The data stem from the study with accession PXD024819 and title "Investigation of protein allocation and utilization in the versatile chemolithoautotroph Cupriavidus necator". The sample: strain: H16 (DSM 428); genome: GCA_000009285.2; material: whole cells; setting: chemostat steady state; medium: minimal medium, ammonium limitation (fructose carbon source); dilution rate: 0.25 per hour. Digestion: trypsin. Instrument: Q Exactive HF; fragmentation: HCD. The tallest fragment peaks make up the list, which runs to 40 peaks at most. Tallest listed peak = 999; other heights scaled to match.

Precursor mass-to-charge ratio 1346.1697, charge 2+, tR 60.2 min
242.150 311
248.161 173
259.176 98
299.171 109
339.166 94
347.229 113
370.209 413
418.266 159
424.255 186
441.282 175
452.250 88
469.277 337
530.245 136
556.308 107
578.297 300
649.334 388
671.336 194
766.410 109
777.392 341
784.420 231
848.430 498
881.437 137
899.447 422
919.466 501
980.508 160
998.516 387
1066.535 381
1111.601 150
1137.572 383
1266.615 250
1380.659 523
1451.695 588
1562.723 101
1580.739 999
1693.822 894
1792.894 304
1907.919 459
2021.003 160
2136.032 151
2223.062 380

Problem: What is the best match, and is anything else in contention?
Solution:
  AGLQVSDLDVIEANEAFAAQAC[Carbamidomethyl]AVTK | 99%

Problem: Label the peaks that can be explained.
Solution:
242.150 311 b3
248.161 173 y2
259.176 98 unknown
299.171 109 internal-GLQ
339.166 94 unknown
347.229 113 y3
370.209 413 b4
418.266 159 y4
424.255 186 unknown
441.282 175 a5
452.250 88 b5-NH3
469.277 337 b5
530.245 136 unknown
556.308 107 b6
578.297 300 y5
649.334 388 y6
671.336 194 b7
766.410 109 b8-H2O
777.392 341 y7
784.420 231 b8
848.430 498 y8
881.437 137 b9-H2O
899.447 422 b9
919.466 501 y9
980.508 160 b10-H2O
998.516 387 b10
1066.535 381 y10
1111.601 150 b11
1137.572 383 y11
1266.615 250 y12
1380.659 523 y13
1451.695 588 y14
1562.723 101 y15-H2O
1580.739 999 y15
1693.822 894 y16
1792.894 304 y17
1907.919 459 y18
2021.003 160 y19
2136.032 151 y20
2223.062 380 y21

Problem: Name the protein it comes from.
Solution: Beta-ketothiolase BktB (bktB, Q0KBP1), residues 305 to 330.